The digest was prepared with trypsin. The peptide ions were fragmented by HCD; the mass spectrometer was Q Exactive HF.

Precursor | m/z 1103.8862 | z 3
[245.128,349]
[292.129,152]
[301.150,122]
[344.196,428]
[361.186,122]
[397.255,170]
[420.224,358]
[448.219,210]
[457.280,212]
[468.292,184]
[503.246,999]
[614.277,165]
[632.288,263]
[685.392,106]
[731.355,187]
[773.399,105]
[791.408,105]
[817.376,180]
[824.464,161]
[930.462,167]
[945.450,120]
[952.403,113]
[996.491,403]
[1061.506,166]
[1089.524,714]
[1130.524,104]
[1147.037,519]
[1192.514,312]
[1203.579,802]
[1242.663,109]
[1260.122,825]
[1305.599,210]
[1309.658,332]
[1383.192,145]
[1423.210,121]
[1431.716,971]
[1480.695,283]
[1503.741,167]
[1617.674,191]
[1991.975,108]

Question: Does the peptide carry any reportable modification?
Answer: Nope.

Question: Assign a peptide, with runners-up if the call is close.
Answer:
#1 GVFGSPFVIIDGEPFWGFDRFDQVEAHLK | 0.99

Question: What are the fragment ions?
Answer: y3 (397.26), y4 (468.29), y7 (824.46), y10 (1242.66), y16 (1991.98), y16 2+ (996.49), y18 2+ (1089.52), y19 2+ (1147.04), y20 2+ (1203.58), y21 2+ (1260.12), y22 2+ (1309.66), y23 2+ (1383.19), y24 2+ (1431.72), y26 2+ (1503.74), b4 (361.19), b5 (448.22), b8 (791.41), y24-NH3 2+ (1423.21), b8-H2O (773.40), a5 (420.22), PF internal (245.13), FGS internal (292.13), PFV internal (344.20), PFVI internal (457.28), PFVIID internal (685.39)